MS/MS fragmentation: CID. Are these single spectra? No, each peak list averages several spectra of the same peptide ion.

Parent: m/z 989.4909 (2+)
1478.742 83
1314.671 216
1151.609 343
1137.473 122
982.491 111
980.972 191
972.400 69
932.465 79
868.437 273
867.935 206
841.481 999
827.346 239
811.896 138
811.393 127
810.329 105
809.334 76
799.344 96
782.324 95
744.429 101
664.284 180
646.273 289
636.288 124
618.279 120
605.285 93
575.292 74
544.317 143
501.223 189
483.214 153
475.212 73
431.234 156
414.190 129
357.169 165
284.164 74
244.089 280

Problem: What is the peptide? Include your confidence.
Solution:
#1 DQIGSYYYFPSLLFHK [0.99]

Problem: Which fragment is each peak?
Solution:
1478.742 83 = ?
1314.671 216 = y10+
1151.609 343 = y9+
1137.473 122 = b9+
982.491 111 = ?
980.972 191 = prec-NH3++
972.400 69 = b8-H2O+
932.465 79 = ?
868.437 273 = y14++ iso1
867.935 206 = y14++
841.481 999 = y7+
827.346 239 = b7+
811.896 138 = y13++ iso1
811.393 127 = y13++
810.329 105 = ?
809.334 76 = b7-H2O+
799.344 96 = a7+
782.324 95 = ?
744.429 101 = y6+
664.284 180 = b6+
646.273 289 = b6-H2O+
636.288 124 = a6+
618.279 120 = ?
605.285 93 = ?
575.292 74 = ?
544.317 143 = y4+
501.223 189 = b5+
483.214 153 = b5-H2O+
475.212 73 = ?
431.234 156 = y3+
414.190 129 = b4+
357.169 165 = b3+
284.164 74 = y2+
244.089 280 = b2+